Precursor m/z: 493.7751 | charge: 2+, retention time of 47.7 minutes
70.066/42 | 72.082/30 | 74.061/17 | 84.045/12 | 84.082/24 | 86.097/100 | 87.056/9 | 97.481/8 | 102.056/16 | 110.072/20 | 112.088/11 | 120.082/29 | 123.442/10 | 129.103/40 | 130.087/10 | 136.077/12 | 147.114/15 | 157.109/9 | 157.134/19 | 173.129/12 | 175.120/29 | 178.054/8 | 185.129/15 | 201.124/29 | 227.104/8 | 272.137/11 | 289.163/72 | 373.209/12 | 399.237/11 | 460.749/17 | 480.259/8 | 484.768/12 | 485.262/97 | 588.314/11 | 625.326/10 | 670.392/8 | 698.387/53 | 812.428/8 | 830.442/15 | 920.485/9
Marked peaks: 84.045 = E-H2O immonium; 86.097 = L/I immonium; 87.056 = N immonium; 102.056 = E immonium; 112.088 = R-NH3 immonium; 157.109 = y1-H2O; 175.120 = y1; 272.137 = y2-NH3; 289.163 = y2; 399.237 = b3; 484.768 = p-H2O^2+; 485.262 = p-NH3^2+; 588.314 = y5; 670.392 = a6; 698.387 = b6; 812.428 = b7; 830.442 = y7
Peptide call: RLELGENR - probable
PTMs: none; Elemental formula: C40H71N15O14; Calculated mass: 985.5305 Da; Error: +5.2 ppm; Neutral mass: 985.536 Da; Peptide ends: one end was not made by the enzyme

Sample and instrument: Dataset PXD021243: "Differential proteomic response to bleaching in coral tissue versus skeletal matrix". Sample details: organism: Montipora capitata; material: skeletal matrix; treatment: non-bleached. Proteolysis was carried out with trypsin. Precursors were fragmented using HCD; instrument: Q Exactive.